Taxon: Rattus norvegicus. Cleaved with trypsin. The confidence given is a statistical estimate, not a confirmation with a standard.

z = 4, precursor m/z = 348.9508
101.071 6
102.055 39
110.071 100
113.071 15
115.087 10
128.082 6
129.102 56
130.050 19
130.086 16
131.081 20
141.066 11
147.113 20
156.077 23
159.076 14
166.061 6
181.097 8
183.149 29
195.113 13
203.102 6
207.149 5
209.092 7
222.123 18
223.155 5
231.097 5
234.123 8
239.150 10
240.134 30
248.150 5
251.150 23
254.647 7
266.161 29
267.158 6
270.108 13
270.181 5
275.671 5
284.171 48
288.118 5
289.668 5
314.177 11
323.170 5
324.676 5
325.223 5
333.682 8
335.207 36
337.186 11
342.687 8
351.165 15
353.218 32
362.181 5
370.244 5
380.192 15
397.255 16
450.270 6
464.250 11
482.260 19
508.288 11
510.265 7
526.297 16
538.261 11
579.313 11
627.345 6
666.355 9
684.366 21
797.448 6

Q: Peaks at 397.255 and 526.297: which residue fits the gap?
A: The residue mass of glutamate (E) is 129.043, which matches the gap of 129.042.

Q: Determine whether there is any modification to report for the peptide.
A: None to report.

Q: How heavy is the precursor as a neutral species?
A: Neutral mass: 1391.774 Da; formula: (m/z − 1.00728) × 4.

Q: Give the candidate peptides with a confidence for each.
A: QKLEPLGTELHK, probability 99%

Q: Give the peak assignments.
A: Imm-H at 110.07, y1-H2O at 129.10, y2 at 284.17, Imm-E at 102.06, b3-NH3 at 353.22, b2-NH3 at 240.13, y2-H2O at 266.16, int. LH at 251.15, y6 at 684.37, y1 at 147.11, int. GT-CO at 131.08, b4-NH3 at 482.26, y1-NH3 at 130.09, y3 at 397.26, y4 at 526.30, int. ELH at 380.19, int. GT at 159.08, int. GTE-H2O at 270.11, b5-NH3 at 579.31, int. GT-H2O at 141.07, y4-H2O at 508.29, y5++ at 314.18, b2-H2O at 239.15, y6-H2O at 666.36, y6-H2O++ at 333.68, y6++ at 342.69, y4-H2O++ at 254.65, y5 at 627.35, y7 at 797.45, int. TE-CO at 203.10, a1 at 101.07, int. LH-CO at 223.16, b3 at 370.24, b5-H2O++ at 289.67, int. ELH-H2O at 362.18, int. GTE at 288.12, int. TE at 231.10

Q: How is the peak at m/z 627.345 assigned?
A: Ion y5 is the peak at m/z 627.345: the last 5 residues (TELHK), charge 1+.

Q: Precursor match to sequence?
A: Error -2.3 ppm vs. calculated m/z 348.9516.